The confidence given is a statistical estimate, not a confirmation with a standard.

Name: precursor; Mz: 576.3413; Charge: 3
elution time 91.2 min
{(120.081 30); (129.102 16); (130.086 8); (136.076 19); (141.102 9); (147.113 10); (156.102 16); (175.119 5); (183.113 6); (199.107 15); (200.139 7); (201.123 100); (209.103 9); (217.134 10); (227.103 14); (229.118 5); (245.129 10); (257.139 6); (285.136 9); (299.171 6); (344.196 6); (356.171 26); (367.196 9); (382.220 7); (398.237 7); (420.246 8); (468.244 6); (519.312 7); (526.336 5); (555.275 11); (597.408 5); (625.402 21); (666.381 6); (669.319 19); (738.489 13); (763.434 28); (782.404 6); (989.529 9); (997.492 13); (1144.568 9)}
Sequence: KVNLAVLPEPFVTTAK
ID confidence: 0.99
Theoretical neutral mass: 1726.0029 Da
Precursor mass error: -0.5 ppm
Share of listed intensity explained: 65%
Neutral mass: 1726.002 Da
Residues whose order the peaks leave open: K1-A5, P8-E9, T13-A15
Peak assignments: immonium F (120.081), y1-H2O (129.102), y1-NH3 (130.086), y1 (147.113), internal-PE-CO (199.107), y2-H2O (200.139), y2-NH3 (201.123), internal-PF-CO (217.134), internal-PE (227.103), internal-PF (245.129), internal-NLA (299.171), internal-PFV (344.196), y7²⁺ (382.220), internal-VNLA (398.237), y4 (420.246), y5 (519.312), b5 (526.336), a6 (597.408), b6 (625.402), y6 (666.381), b7 (738.489), y7 (763.434), y9 (989.529)

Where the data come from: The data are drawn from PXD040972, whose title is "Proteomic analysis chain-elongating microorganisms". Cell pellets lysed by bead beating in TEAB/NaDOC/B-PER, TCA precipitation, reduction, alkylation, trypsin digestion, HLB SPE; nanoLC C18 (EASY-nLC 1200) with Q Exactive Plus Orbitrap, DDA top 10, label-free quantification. Sample details: organism: Clostridium kluyveri-dominated enrichment culture; material: cell pellet; medium: mineral medium. The proteins were cleaved with trypsin. Fragmentation mode: HCD.